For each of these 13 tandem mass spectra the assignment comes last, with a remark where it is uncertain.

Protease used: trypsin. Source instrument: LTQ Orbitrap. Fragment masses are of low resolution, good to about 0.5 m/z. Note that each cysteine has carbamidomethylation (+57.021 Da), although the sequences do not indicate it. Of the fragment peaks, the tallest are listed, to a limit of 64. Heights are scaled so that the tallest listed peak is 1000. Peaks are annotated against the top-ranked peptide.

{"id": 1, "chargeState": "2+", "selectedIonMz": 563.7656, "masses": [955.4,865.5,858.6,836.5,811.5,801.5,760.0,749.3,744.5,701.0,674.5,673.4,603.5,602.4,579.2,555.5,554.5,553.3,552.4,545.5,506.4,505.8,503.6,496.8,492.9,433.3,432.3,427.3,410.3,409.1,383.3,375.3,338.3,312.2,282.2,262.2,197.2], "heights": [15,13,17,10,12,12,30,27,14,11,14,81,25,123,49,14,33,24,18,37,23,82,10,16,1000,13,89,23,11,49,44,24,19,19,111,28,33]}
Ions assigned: y6 602.4, y4 432.3, y7 673.4, b4 383.3, y5 545.5, y2 262.2, y6 M+1 603.5, y3 375.3, b6-H3PO4 427.3, y7 M+1 674.5, b10 865.5, y4 M+1 433.3
Sequence: TS[+79.9663]GGAAGLGLSR
Probability: 50%
Also possible: T[+79.9663]SGGAAGLGLSR (confidence 45%)
Same sequence; the site is what is uncertain.

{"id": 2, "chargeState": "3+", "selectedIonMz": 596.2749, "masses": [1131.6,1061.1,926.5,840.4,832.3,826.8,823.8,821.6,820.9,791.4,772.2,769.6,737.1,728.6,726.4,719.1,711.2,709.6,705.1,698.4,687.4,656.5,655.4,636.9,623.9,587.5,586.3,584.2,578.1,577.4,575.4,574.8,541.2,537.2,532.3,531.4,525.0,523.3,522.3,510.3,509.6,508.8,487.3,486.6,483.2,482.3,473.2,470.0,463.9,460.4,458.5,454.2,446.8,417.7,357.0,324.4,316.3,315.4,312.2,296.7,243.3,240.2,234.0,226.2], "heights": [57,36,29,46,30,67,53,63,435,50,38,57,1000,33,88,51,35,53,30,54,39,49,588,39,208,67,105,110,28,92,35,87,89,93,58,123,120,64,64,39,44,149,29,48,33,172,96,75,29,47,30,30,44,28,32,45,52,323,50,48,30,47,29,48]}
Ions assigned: b16++ 737.1, y7 655.4, b18++ 820.9, y3 315.4, b14++ 623.9, b11-H3PO4++ 482.3, b11++ 531.4, b13-H2O++ 586.3, y5 541.2, y8 726.4, b14-H3PO4++ 574.8, y7 M+1 656.5, b2-H3PO4 226.2, b10-H3PO4++ 446.8, b18-H3PO4++ 772.2, b8 832.3
Sequence: RS[+79.9663]DPPAAGASAAGGPEPAK
Probability: 75%
Also possible: RSDPPAAGAS[+79.9663]AAGGPEPAK (confidence 20%)
Same sequence; the site is what is uncertain.

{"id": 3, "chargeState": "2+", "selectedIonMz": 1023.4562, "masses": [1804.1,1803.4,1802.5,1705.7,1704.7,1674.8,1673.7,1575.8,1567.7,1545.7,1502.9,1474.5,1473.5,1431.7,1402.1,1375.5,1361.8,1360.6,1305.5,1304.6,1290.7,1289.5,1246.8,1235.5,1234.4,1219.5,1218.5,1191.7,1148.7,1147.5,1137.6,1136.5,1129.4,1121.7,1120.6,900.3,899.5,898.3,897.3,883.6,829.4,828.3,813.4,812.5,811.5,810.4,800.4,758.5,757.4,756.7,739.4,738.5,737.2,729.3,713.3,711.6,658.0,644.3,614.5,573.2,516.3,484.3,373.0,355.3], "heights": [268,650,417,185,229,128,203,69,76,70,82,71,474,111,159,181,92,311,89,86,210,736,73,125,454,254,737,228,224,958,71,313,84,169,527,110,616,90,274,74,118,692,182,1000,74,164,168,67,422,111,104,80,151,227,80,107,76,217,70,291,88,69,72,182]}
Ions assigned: y8 812.5, y11 1147.5, y12 1218.5, y13 1289.5, b9 828.3, b10 899.5, y12-H3PO4 1120.6, b16 1473.5, b13 1234.4, b8 757.4, b13-H3PO4 1136.5, y14 1360.6, y5 573.2, y12 M+1 1219.5, b19-H3PO4 1704.7, a8 729.3, y11 M+1 1148.7, y6 644.3, y13 M+1 1290.7, b18 1673.7, b19-H3PO4 M+1 1705.7, y8 M+1 813.4, b16-H3PO4 1375.5, y12-H3PO4 M+1 1121.7, b9-H2O 810.4, b18 M+1 1674.8, b13 M+1 1235.5, b9 M+1 829.4, y15 1431.7, b10 M+1 900.3, b8-H2O 739.4, y14 M+1 1361.8, b15-H3PO4 1304.6, y11-H2O 1129.4, y9 883.6, b9-H2O M+1 811.5, y3 373.0, b16 M+1 1474.5, b13-H3PO4 M+1 1137.6, b18-H3PO4 1575.8, y4-H2O 484.3, b8 M+1 758.5
Sequence: VDAEEAAAAAS[+79.9663]PAPAAAEEPK
Probability: 98%
Matched intensity: 76%
Residues the ladder does not order: V1-A6, S11-P12, P14-A15, A17-E18, E19-K21

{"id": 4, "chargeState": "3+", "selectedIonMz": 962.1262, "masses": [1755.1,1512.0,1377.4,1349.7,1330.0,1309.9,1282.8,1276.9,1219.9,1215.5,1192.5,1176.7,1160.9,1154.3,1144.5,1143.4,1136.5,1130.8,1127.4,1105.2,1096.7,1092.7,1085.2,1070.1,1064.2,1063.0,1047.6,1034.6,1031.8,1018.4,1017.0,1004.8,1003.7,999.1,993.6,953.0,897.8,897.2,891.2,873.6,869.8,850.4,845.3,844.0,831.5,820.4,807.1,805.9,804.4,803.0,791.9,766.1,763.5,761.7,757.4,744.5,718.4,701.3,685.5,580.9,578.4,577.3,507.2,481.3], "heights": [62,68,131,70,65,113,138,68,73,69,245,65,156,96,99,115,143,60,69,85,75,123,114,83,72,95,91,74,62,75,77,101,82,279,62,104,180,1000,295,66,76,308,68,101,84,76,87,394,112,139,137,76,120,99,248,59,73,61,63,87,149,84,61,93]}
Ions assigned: y15++ 805.9, y8 850.4, y17-H3PO4++ 891.2, y14++ or y15-H3PO4++ 757.4, b26-H3PO4++ 1192.5, b7 578.4, y7 763.5, y28-H3PO4++ 1309.9, y23++ 1154.3, y20++ 1047.6, y11-H3PO4++ 580.9, y23-H3PO4++ 1105.2, y25+++ 831.5, b22++ 1018.4, y28-H2O++ 1349.7, b27++ 1276.9, y28-H3PO4+++ 873.6, b15-H3PO4 1176.7, b20 1755.1, b6 507.2, y10 1130.8
Sequence: APAGPLAAAASGAS[+79.9663]TPALAKLS[+79.9663]SPFDAASR
Probability: 35%
Also possible: APAGPLAAAASGAST[+79.9663]PALAKLS[+79.9663]SPFDAASR (confidence 25%); APAGPLAAAAS[+79.9663]GASTPALAKLS[+79.9663]SPFDAASR (confidence 15%); APAGPLAAAASGAS[+79.9663]TPALAKLSS[+79.9663]PFDAASR (confidence 10%)
Same sequence; the site is what is uncertain.

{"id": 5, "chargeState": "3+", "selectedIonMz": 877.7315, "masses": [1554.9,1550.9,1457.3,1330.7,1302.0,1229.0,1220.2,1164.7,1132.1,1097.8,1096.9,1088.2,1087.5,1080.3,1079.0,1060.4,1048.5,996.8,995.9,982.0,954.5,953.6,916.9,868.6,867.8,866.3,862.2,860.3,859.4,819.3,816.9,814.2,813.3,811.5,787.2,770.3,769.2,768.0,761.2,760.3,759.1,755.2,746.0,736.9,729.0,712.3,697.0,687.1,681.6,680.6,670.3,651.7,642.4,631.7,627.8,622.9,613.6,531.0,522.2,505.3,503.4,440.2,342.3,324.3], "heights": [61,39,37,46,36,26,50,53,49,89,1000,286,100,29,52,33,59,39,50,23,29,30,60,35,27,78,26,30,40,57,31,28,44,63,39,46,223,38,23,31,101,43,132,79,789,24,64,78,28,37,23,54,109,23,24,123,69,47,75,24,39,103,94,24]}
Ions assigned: y24++ 1096.9, y11++ 622.9, y5 642.4, b5 440.2, y15++ 759.1, y24-H2O++ or a14 1087.5, b5-H3PO4 342.3, b27++ 1164.7, y25++ 1132.1, y9++ 531.0, b17 1330.7, b10 859.4, y9 1060.4, b28++ 1229.0
Sequence: SGS[+79.9663]GAPPPGAGAGAGSAGPSPYGTPQIER
Probability: 45%
Also possible: S[+79.9663]GSGAPPPGAGAGAGSAGPSPYGTPQIER (confidence 45%)
Same sequence; the site is what is uncertain.

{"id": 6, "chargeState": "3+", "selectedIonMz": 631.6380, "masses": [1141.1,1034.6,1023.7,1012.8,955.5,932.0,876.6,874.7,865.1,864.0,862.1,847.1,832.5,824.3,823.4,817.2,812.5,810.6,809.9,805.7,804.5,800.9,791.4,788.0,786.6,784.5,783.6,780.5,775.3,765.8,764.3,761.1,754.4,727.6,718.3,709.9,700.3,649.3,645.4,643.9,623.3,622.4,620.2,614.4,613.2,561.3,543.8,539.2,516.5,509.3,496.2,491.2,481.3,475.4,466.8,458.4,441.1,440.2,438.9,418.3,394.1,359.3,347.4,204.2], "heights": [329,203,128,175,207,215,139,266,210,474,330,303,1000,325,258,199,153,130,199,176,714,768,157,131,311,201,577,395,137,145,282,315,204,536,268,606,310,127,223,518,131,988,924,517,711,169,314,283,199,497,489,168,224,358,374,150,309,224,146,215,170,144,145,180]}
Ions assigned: y15++ 832.5, b15-H2O++ 800.9, y7 804.5, b13++ 709.9, y13++ 727.6, y12++ 643.9, b5-H3PO4 509.3, b10-H3PO4++ 496.2, y8++ 466.8, y4 475.4, b15-H3PO4++ 761.1, b8-H3PO4 764.3, b4 440.2, b9++ 481.3, b12++ 645.4, b15++ 809.9, y9++ 516.5, y7 M+1 805.7, b7 791.4, y6++ 359.3
Sequence: DNPLS[+79.9663]PSAVQSLESLQK
Probability: 98%
Matched intensity: 39%
Residues the ladder does not order: D1-N2, P3-L4, P6-S7, S14-L15, Q16-K17

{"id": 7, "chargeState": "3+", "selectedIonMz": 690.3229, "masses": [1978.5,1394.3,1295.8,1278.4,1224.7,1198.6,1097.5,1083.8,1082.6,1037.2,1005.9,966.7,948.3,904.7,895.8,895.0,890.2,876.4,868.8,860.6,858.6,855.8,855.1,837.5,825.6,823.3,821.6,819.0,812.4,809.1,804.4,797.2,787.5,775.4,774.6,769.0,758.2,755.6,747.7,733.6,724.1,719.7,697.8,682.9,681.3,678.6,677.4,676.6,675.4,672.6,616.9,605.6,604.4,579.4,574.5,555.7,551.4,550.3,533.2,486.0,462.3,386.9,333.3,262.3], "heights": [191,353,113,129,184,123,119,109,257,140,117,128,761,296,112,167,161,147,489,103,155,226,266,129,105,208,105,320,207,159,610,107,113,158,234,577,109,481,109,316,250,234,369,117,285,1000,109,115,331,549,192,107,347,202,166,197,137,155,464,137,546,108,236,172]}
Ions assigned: b20++ 948.3, b17++ 804.4, b16++ 769.0, y4 462.3, b18++ 868.8, b17-H3PO4++ 755.6, y5 533.2, b14++ 697.8, y6 604.4, y7 675.4, b15++ 733.6, b19++ 904.7, b10 1082.6, y3 333.3, y8 774.6, b19-H3PO4++ 855.8, b8-NH3 823.3, a8 812.4, b12 1224.7, y2 262.3, b13 1295.8, b10 M+1 1083.8
Sequence: S[+79.9663]ATAQTAEELAAAVAAAEASR
Probability: 50%
Also possible: SATAQT[+79.9663]AEELAAAVAAAEASR (confidence 25%); SAT[+79.9663]AQTAEELAAAVAAAEASR (confidence 20%)
Same sequence; the site is what is uncertain.

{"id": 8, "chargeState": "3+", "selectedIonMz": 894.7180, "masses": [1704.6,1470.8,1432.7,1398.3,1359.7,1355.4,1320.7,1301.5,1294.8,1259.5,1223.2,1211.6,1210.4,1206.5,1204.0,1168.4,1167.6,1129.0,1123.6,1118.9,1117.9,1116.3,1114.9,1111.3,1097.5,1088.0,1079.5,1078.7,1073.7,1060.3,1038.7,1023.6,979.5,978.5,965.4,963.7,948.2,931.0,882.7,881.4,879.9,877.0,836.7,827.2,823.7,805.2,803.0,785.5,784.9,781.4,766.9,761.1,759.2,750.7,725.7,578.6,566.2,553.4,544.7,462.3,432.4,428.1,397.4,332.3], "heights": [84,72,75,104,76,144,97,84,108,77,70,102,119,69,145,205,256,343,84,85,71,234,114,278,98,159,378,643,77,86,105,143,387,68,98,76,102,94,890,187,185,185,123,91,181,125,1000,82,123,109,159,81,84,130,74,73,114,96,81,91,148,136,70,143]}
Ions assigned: y14++ 803.0, b11 1078.7, b10 979.5, b21++ 1111.3, b22++ 1167.6, y21++ 1116.3, b16-H2O++ or b8 823.7, y20++ 1088.0, y3-NH3 332.3, y19++ 1023.6, y4 462.3, b22-H3PO4++ 1118.9, b13-H3PO4 1206.5
Sequence: ANS[+79.9663]VGQGEGVVPEDEDDEAELLSSR
Probability: 90%
Matched intensity: 35%
Residues the ladder does not order: A1-V4, G7-V10, P12-L21, S23-R25

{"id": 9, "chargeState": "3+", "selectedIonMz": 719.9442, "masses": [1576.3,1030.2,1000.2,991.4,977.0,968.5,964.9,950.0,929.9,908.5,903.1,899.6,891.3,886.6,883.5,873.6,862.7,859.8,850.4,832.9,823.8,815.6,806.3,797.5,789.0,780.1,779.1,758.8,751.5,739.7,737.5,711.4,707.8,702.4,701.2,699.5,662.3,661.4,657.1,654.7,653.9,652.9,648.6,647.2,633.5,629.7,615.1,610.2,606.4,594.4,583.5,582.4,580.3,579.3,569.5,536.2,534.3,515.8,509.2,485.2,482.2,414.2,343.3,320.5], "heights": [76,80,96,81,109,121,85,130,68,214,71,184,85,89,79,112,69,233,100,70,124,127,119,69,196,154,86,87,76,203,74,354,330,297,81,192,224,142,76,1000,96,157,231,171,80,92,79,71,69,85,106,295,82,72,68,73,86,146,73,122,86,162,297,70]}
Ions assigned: b12-H3PO4++ 711.4, y3 343.3, y6 582.4, b16++ 908.5, b13-H3PO4++ 739.7, b13++ 789.0, b16-H2O++ 899.6, b11-H3PO4++ 647.2, y4 414.2, y10++ or b9-H3PO4++ 515.8, b15-H3PO4++ 823.8, y5 485.2, y6 M+1 583.5, b5-H3PO4 482.2, b5 580.3, y9 883.5, b13 1576.3, y16++ 903.1, y7++ 320.5, y15-H3PO4++ 797.5
Sequence: DAS[+79.9663]LIES[+79.9663]HDM[+15.9949]DEGPAAPAR
Probability: 99%
Matched intensity: 34%
Residues the ladder does not order: D1-S3, E6-M10, D11-E12, P17-R19

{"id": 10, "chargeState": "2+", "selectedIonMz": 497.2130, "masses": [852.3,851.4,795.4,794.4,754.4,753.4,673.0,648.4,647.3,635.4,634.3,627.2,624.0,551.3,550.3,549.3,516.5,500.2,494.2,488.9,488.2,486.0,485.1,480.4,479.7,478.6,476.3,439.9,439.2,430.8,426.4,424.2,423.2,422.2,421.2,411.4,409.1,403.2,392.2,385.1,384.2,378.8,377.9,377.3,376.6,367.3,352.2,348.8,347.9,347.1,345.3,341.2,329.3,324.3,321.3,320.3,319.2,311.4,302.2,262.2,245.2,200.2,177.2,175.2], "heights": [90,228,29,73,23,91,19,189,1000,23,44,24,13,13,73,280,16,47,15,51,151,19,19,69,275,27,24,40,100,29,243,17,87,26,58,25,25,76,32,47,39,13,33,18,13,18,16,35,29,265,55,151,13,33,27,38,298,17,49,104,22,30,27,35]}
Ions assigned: y5 647.3, a4 319.2, y5-H3PO4 549.3, b4 347.1, y7++ 426.4, y7 851.4, y5 M+1 648.4, parent-H2O++ 488.2, y2 262.2, y7-H3PO4 753.4, y7 M+1 852.3, y5-H3PO4 M+1 550.3, y6 794.4, y3-H3PO4 345.3, y4 500.2, b7-H3PO4 634.3, y1 175.2, b3 200.2, y6 M+1 795.4, b5-H2O 476.3, y7-H3PO4 M+1 754.4, b7-H3PO4 M+1 635.4, y2-NH3 245.2
Sequence: AAGFFGT[+79.9663]SR
Probability: 75%
Also possible: AAGFFGTS[+79.9663]R (confidence 20%)
Same sequence; the site is what is uncertain.

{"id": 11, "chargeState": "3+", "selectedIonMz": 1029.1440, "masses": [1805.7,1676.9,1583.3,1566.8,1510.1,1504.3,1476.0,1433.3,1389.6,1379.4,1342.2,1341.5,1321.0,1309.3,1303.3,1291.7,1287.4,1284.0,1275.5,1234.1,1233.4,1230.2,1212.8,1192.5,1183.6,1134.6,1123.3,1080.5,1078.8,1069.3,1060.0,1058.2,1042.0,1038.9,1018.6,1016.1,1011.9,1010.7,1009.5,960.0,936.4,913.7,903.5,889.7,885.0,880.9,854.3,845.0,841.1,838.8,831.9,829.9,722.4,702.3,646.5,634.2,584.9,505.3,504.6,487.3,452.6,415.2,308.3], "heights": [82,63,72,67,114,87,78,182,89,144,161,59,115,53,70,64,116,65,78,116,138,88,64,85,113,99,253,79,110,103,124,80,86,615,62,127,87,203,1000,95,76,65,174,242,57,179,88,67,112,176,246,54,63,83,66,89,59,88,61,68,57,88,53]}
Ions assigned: y10 1009.5, b20++ 1038.9, b11 1123.3, b18-H3PO4++ or y18-H2O++ 889.7, y10 M+1 1010.7, b16++ 838.8, b17++ 903.5, y24-H3PO4++ 1233.4, b23-H2O++ 1183.6, y22++ 1134.6, b13 1389.6, b6-H2O or y10++ 505.3, b17-H3PO4++ 854.3, y21-H3PO4++ 1042.0, b12-H3PO4 or b23++ 1192.5, y7 702.3, b17 1805.7, b13-H3PO4 1291.7, b26++ 1341.5, b16-H2O++ 829.9
Sequence: LPGLAAQS[+79.9663]SM[+15.9949]AS[+79.9663]VDGDEASLPPIANLSLGK
Probability: 45%
Also possible: LPGLAAQSS[+79.9663]M[+15.9949]AS[+79.9663]VDGDEASLPPIANLSLGK (confidence 20%); LPGLAAQS[+79.9663]S[+79.9663]M[+15.9949]ASVDGDEASLPPIANLSLGK (confidence 20%)
Same sequence; the site is what is uncertain.

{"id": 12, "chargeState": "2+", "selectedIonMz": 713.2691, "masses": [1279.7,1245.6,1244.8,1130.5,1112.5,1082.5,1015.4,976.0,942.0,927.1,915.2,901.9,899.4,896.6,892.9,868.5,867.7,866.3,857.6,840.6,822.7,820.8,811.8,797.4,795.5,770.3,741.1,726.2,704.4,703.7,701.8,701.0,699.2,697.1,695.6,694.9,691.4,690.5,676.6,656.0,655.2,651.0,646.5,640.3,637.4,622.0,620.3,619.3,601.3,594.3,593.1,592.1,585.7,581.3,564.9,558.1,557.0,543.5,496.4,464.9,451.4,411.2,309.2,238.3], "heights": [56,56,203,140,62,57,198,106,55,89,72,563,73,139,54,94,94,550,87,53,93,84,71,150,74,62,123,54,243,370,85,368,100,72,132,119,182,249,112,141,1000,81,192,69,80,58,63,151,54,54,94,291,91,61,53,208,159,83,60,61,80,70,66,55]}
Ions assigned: parent-H2O++ 704.4, y4 558.1, b12 1015.4, b10 797.4, b13 1130.5, b11 868.5, y3 411.2, b13-H2O 1112.5, b11-H3PO4 770.3, y10 1082.5, b9 726.2
Sequence: AAGGSS[+79.9663]TGGAAFDNY
Probability: 45%
Also possible: AAGGS[+79.9663]STGGAAFDNY (confidence 30%); AAGGSST[+79.9663]GGAAFDNY (confidence 25%)
Same sequence; the site is what is uncertain.

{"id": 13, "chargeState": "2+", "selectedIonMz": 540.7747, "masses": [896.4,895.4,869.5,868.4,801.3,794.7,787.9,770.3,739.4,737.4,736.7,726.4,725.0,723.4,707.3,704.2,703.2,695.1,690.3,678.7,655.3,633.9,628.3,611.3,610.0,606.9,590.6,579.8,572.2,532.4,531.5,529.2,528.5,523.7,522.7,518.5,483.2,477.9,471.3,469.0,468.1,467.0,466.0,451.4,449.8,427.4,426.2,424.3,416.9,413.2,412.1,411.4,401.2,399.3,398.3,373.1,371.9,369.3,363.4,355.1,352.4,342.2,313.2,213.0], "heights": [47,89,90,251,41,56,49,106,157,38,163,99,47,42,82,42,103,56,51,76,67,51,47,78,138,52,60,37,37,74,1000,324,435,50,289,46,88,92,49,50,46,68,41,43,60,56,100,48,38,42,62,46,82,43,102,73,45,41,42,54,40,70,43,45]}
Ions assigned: parent-H2O++ 531.5, y8 868.4, b8 739.4, y8-H3PO4 770.3, a5 398.3, b5 426.2, y6 726.4, y8 M+1 869.5, y3-H3PO4 373.1, y2 342.2, y5 655.3, b4 355.1, y3 471.3, y6-H3PO4 628.3
Sequence: VLAAALAES[+79.9663]R
Probability: 98%
Matched intensity: 37%
Residues the ladder does not order: V1-L2, L6-A7, S9-R10